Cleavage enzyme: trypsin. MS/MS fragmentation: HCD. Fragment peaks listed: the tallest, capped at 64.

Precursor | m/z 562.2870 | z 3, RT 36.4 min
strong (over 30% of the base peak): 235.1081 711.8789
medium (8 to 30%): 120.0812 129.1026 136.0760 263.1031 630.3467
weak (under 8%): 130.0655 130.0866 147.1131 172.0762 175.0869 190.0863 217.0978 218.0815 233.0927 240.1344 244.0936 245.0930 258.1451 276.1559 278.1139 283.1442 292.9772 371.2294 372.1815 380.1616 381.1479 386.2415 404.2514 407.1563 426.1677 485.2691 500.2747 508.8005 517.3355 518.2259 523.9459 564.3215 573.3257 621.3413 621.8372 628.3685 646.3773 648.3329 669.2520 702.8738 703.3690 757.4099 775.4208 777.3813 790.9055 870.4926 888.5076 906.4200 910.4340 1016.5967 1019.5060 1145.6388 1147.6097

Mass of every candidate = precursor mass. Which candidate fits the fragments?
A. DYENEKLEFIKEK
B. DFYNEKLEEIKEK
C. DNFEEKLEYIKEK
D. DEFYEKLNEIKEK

Chosen: B (DFYNEKLEEIKEK). Matching the b and y ions to the spectrum gives 4 for A, 17 for B, 4 for C and 5 for D.

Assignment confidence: 99%
Identified fragments: 120.0812 is immonium F | 129.1026 is y1-H2O | 130.0866 is y1-NH3 | 136.0760 is immonium Y | 147.1131 is y1 | 235.1081 is a2 | 244.0936 is internal NE | 245.0930 is b2-H2O | 258.1451 is y2-H2O | 263.1031 is b2 | 276.1559 is y2 | 278.1139 is internal YN | 371.2294 is internal EKL | 386.2415 is y3-H2O | 404.2514 is y3 | 407.1563 is internal YNE | 426.1677 is b3 | 485.2691 is internal NEKL | 500.2747 is internal EKLE | 508.8005 is y8²⁺ | 517.3355 is y4 | 523.9459 is y12³⁺ | 564.3215 is y9-H2O²⁺ | 573.3257 is y9²⁺ | 621.3413 is y10-H2O²⁺ | 621.8372 is y10-NH3²⁺ | 628.3685 is y5-H2O | 630.3467 is y10²⁺ | 646.3773 is y5 | 669.2520 is b5 | 702.8738 is y11-H2O²⁺ | 703.3690 is y11-NH3²⁺ | 711.8789 is y11²⁺ | 757.4099 is y6-H2O | 775.4208 is y6 | 870.4926 is y7-H2O | 888.5076 is y7 | 910.4340 is b7 | 1016.5967 is y8 | 1145.6388 is y9